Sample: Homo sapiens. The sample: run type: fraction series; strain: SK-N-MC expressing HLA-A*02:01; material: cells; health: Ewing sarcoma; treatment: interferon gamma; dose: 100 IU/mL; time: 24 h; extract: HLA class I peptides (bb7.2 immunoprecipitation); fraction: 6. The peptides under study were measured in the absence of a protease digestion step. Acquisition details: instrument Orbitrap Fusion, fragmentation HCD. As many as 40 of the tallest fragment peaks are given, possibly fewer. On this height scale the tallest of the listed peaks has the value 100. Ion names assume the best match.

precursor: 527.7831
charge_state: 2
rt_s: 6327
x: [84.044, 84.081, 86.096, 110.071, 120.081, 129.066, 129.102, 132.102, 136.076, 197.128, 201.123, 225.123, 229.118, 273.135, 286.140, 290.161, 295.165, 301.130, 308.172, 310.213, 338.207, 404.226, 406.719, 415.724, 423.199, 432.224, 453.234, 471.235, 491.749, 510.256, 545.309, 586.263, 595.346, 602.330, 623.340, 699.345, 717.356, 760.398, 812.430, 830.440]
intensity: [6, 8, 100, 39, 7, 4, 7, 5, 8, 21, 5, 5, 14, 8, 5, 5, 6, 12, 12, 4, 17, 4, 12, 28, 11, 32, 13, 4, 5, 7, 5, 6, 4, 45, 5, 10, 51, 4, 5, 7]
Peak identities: 132.10 is y1 +L; 295.17 is y2 +Y; 432.22 is y3 +H; 545.31 is y4 +I; 602.33 is y5 +G; 717.36 is y6 +D; 830.44 is y7 +L; 415.72 is y7²⁺; 225.12 is b2 +[Gln->pyro-Glu]-QI; 338.21 is b3 +L; 453.23 is b4 +D; 510.26 is b5 +G; 623.34 is b6 +I; 760.40 is b7 +H; 699.35 is y6-H2O; 812.43 is y7-H2O; 406.72 is y7-H2O²⁺; 84.04 is a1; 197.13 is a2; 310.21 is a3; 595.35 is a6; 201.12 is int LD-CO; 229.12 is int LD; 273.14 is int HY-CO; 286.14 is int LDG; 301.13 is int HY; 308.17 is int GIH; 423.20 is int DGIH; 471.24 is int GIHY; 86.10 is imm. L/I; 110.07 is imm. H; 136.08 is imm. Y
Match: [Gln->pyro-Glu]-QILDGIHYL (99%)
Mass error: +2.0 ppm; Matched intensity: 92%; Cleavages seen: 7 of 8; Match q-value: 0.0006; Observed mass: 1053.552 Da